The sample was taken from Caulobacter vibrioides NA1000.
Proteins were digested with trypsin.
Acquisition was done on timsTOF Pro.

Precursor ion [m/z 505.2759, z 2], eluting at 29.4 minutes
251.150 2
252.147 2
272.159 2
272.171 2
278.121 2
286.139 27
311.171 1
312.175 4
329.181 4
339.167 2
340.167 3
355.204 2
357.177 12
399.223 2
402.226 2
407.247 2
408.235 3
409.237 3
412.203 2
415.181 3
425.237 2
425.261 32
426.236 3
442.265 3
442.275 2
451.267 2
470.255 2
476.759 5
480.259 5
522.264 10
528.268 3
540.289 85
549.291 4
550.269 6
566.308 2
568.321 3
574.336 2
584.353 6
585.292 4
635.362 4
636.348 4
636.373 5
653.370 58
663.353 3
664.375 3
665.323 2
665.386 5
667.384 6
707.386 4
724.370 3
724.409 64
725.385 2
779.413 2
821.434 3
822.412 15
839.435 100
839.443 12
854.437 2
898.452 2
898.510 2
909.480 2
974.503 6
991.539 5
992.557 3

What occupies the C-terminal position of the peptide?
Arginine (R)

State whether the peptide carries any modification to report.
No, none.

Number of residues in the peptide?
Peptide length = 9 residues.

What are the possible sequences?
  GLDALDLHR [very high]

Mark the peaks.
839.435,y(7)
540.289,y(4)
724.409,y(6)
653.370,y(5)
425.261,y(3)
286.139,b(3)
822.412,y(7)-NH3
357.177,b(4)
476.759,y(8)²⁺
312.175,y(2)
707.386,y(6)-NH3
585.292,b(6)
329.181,a(4)
636.348,y(5)-NH3
635.362,y(5)-H2O
821.434,y(7)-H2O
442.265,a(5)
415.181,int. DALD
408.235,y(3)-NH3
470.255,b(5)
251.150,int. LH
407.247,y(3)-H2O
339.167,b(4)-H2O

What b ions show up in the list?
b3, b4, b5 and b6.